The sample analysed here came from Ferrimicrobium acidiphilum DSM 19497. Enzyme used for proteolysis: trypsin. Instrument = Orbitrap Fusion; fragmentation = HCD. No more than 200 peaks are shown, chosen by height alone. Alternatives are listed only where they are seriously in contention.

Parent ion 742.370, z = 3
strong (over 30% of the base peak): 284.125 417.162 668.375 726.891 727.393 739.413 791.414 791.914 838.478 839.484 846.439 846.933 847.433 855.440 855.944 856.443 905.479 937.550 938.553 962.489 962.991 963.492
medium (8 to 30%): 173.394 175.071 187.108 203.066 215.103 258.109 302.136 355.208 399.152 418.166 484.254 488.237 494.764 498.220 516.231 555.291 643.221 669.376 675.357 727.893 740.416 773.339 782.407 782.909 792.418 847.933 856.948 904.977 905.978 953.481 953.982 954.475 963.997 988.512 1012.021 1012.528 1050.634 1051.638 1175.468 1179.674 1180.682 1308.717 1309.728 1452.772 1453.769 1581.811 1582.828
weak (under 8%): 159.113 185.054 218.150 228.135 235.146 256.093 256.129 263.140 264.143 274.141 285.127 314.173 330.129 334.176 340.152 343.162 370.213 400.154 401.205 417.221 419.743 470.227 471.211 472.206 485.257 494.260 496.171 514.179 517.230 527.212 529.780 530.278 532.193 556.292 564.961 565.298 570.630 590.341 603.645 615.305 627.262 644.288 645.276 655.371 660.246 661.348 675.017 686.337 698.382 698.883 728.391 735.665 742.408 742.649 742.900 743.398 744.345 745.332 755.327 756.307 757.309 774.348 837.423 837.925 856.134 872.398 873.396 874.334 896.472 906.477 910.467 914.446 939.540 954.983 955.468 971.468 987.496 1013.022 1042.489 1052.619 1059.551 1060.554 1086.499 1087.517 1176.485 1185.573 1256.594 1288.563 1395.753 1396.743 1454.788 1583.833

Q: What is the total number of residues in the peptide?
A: 21 residues.

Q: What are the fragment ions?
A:
y(2) +AK: 218.150
y(3) +H: 355.208
y(4) +E: 484.254
y(5) +A: 555.291
y(6) +L: 668.375
y(7) +A: 739.413
y(7)++: 370.213
y(8) +V: 838.478
y(8)++: 419.743
y(9) +V: 937.550
y(10) +I: 1050.634
y(11) +E: 1179.674
y(11)++: 590.341
y(12) +E: 1308.717
y(13) +S: 1395.753
y(13)++: 698.382
y(14) +G: 1452.772
y(14)++: 726.891
y(15) +E: 1581.811
y(15)++: 791.414
y(16)++ +Q: 855.440
y(17)++ +V: 904.977
y(18)++ +D: 962.489
y(19)++ +V: 1012.021
y(19)+++: 675.017
b(2) +DS: 203.066
b(3) +V: 302.136
b(4) +D: 417.162
b(5) +V: 516.231
b(6) +Q: 644.288
b(7) +E: 773.339
b(11): 1175.468
b(12) +I: 1288.563
y(15)-H2O++: 782.407
y(16)-H2O++: 846.439
y(16)-NH3++: 846.933
y(18)-H2O++: 953.481
y(18)-NH3++: 953.982
b(2)-H2O: 185.054
b(3)-H2O: 284.125
b(4)-H2O: 399.152
b(5)-H2O: 498.220
b(6)-NH3: 627.262
b(7)-H2O: 755.327
b(7)-NH3: 756.307
a(2): 175.071
a(3): 274.141
a(5): 488.237
int(SV-CO): 159.113
int(SV): 187.108
int(VD): 215.103
int(VQ): 228.135
int(QE): 258.109
int(VDV): 314.173
int(DVQ): 343.162
int(SVDV): 401.205
int(DVQE): 472.206
b(3)-H2O isotope: 285.127
b(4)-H2O isotope: 400.154
b(4) isotope: 418.166
y(4) isotope: 485.257
b(5) isotope: 517.230
y(5) isotope: 556.292
y(6) isotope: 669.376
y(13)++ isotope: 698.883
y(14)++ isotope: 727.393
y(14)++ 2nd isotope: 727.893
y(14)++ 3rd isotope: 728.391
y(7) isotope: 740.416
b(7)-NH3 isotope: 757.309
b(7) isotope: 774.348
y(15)-H2O++ isotope: 782.909
y(15)++ isotope: 791.914
y(15)++ 2nd isotope: 792.418
y(8) isotope: 839.484
y(16)-NH3++ isotope: 847.433
y(16)-NH3++ 2nd isotope: 847.933
y(16)++ isotope: 855.944
y(16)++ 2nd isotope: 856.443
y(16)++ 3rd isotope: 856.948
y(17)++ isotope: 905.479
y(17)++ 2nd isotope: 905.978
y(17)++ 3rd isotope: 906.477
y(9) isotope: 938.553
y(18)++ isotope: 962.991
y(18)++ 2nd isotope: 963.492
y(18)++ 3rd isotope: 963.997
y(19)++ isotope: 1012.528
y(19)++ 2nd isotope: 1013.022
y(10) isotope: 1051.638
y(11) isotope: 1180.682
y(12) isotope: 1309.728
y(14) isotope: 1453.769

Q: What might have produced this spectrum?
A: DSVDVQEGSEEIVVALAEHAK [very high, 99%]